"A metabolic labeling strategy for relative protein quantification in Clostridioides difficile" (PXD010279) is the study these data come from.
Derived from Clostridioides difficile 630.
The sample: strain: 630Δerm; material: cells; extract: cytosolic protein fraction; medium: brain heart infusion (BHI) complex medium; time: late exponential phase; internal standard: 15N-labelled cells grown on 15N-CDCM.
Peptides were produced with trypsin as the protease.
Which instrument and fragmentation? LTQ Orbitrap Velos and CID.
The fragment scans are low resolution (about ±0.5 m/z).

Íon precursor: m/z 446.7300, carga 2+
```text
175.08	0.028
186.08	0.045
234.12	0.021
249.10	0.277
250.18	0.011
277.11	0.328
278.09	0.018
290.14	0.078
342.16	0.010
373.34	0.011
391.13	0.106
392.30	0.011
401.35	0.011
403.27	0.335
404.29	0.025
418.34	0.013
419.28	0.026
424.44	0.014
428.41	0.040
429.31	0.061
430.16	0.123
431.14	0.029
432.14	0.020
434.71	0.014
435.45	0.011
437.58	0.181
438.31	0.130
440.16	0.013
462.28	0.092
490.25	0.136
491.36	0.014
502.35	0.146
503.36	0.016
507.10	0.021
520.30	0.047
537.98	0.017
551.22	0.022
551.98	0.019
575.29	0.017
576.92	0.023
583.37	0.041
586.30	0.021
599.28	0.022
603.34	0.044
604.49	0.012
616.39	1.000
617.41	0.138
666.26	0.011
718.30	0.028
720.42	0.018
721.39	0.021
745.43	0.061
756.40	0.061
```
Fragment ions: {"175.08": "y(1) +R", "290.14": "y(2) +D", "403.27": "y(3) +L", "502.35": "y(4) +V", "616.39": "y(5) +N", "745.43": "y(6) +E", "277.11": "b(2) +FE", "391.13": "b(3) +N", "490.25": "b(4) +V", "603.34": "b(5) +L", "718.30": "b(6) +D", "599.28": "y(5)-17", "586.30": "b(5)-17", "249.10": "a(2)", "462.28": "a(4)", "437.58": "parent-18(2+)", "392.30": "b(3) 13C", "404.29": "y(3) 13C", "491.36": "b(4) 13C", "503.36": "y(4) 13C", "604.49": "b(5) 13C", "617.41": "y(5) 13C"}
Candidates, best first:
1. FENVLDR - 99%
Formula: C39H61N11O13
Calculated mass: 891.4450 Da
Intensity explained: 77%
Bond coverage: 6 of 6
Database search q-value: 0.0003
Observed mass: 891.445 Da